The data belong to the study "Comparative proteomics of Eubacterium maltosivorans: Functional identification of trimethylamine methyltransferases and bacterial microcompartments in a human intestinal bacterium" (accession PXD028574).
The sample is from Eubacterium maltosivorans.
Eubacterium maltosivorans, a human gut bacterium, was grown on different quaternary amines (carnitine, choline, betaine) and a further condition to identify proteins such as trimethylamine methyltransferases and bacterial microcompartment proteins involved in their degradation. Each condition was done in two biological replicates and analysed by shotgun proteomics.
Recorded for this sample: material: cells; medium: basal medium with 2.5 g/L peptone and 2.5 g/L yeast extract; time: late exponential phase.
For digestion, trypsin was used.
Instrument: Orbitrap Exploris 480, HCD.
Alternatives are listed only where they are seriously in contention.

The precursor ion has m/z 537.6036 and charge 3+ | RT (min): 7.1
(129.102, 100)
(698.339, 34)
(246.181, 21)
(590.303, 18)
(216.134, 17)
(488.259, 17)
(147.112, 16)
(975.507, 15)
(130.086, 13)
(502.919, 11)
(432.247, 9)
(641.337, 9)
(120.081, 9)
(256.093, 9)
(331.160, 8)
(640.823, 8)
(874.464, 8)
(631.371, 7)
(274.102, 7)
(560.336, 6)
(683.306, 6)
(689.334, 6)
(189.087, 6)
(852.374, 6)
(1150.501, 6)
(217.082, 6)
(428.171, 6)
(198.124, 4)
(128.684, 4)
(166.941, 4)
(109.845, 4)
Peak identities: {"y1 +K": 147.112, "y2 +V": 246.181, "y4 +GE": 432.247, "y5 +K": 560.336, "y6 +A": 631.371, "y8 +DQ": 874.464, "y9 +T": 975.507, "y9²⁺": 488.259, "y11²⁺ +GF": 590.303, "y12²⁺ +T": 640.823, "y13²⁺ +D": 698.339, "b2 +SK": 216.134, "b3 +D": 331.160, "b8": 852.374, "b13²⁺": 683.306, "y1-H2O": 129.102, "y1-NH3": 130.086, "y13-H2O²⁺": 689.334, "b2-H2O": 198.124, "internal-DT-CO": 189.087, "internal-DT": 217.082, "internal-DTG-H2O": 256.093, "internal-DTG": 274.102, "imm. F": 120.081}
Ranked matches:
1. SKDTGFTDQAKGEVK (confidence 0.99)
Modifications: none
Molecular formula: C68H111N19O26
Theoretical neutral mass: 1609.7948 Da
Precursor mass error: -3.6 ppm
Matched intensity: 89%
Bond coverage: 11 of 14
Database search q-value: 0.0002